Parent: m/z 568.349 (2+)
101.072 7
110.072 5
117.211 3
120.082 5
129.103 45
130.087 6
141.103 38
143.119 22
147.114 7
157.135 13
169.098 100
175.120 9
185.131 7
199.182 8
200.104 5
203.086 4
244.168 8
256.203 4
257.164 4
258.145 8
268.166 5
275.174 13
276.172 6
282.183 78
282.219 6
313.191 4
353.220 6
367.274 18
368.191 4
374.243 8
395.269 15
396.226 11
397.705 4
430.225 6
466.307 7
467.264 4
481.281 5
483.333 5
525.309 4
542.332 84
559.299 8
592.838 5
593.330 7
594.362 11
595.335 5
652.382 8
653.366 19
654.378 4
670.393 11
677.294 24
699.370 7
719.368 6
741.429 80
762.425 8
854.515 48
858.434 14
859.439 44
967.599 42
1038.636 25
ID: PALIAQPAVQK (99%)
Chemical formula: C52H90N14O14
Calculated mass: 1134.6761 Da
Protein match: NADH-quinone oxidoreductase subunit B (nuoB, A0A4P6HM08)
Precursor neutral mass: 1134.683 Da
Order taken from the database: P7-A8
Peak identities:
  101.07 Imm-Q
  129.10 y1-H2O
  130.09 y1-NH3
  141.10 a2
  147.11 y1
  157.14 int. AL-CO
  169.10 b2
  185.13 int. AL
  200.10 int. AQ
  257.16 y2-H2O
  258.15 y2-NH3
  268.17 int. PAV
  275.17 y2
  282.18 b3
  313.19 int. IAQ
  367.27 a4
  374.24 y3
  395.27 b4
  396.23 int. QPAV
  466.31 b5
  525.31 y5-NH3
  542.33 y5
  594.36 b6
  653.37 y6-NH3
  670.39 y6
  741.43 y7
  854.52 y8
  967.60 y9
  1038.64 y10

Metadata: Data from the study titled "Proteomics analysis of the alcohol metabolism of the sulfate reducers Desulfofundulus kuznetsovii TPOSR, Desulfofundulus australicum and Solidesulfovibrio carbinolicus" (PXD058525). Digestion was done with trypsin. MS/MS on Orbitrap Exploris 480, fragmentation by HCD.